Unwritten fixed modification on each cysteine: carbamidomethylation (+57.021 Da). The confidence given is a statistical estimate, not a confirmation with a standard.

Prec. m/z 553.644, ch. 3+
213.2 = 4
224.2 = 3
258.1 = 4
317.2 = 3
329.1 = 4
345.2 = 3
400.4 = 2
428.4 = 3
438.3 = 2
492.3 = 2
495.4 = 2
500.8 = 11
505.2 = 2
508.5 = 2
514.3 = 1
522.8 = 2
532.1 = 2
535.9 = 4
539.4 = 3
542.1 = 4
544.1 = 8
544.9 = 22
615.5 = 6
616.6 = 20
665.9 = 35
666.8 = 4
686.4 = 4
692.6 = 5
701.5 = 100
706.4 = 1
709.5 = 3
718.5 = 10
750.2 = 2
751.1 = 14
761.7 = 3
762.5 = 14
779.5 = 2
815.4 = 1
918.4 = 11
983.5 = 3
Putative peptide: TGVAVNK(+6.02)PAEFTVDAK(+6.02)
Certainty: 0.99
Modified residues: a heavy SILAC label on K7 and a heavy SILAC label on K16
Calculated mass: 1657.9078 Da
Share of listed intensity explained: 66%
Bond coverage: 10 of 15
Source protein: Filamin-A (Flna, Q8BTM8)
Location: 685-700
Protein's organism: Mus musculus
Order not shown by the fragments: N6-K7, P8-E10, V13-D14, A15-K16
Fragment ions:
* 224.2 = y2
* 258.1 = b3
* 329.1 = b4
* 428.4 = b5
* 438.3 = y4
* 492.3 = y9²⁺
* 539.4 = y5
* 616.6 = y11²⁺
* 665.9 = y12²⁺
* 686.4 = y6
* 692.6 = y13-H2O²⁺
* 701.5 = y13²⁺
* 709.5 = b14-H2O²⁺
* 718.5 = b14²⁺
* 751.1 = y14²⁺
* 779.5 = y15²⁺
* 983.5 = y9

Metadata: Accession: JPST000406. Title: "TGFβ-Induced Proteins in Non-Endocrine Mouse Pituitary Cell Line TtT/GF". The sample comes from Mus musculus. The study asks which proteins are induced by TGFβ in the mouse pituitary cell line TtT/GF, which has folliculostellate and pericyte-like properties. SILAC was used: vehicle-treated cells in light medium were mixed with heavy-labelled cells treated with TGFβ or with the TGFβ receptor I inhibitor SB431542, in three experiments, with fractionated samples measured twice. Sample details: strain: TtT/GF; material: cultured cells; silac mix: vehicle (light) and TGFβ (heavy); fraction: fraction 9. The protease here was trypsin. Instrument used: LTQ Orbitrap. Low-resolution MS/MS; allow 0.5 m/z on fragment masses.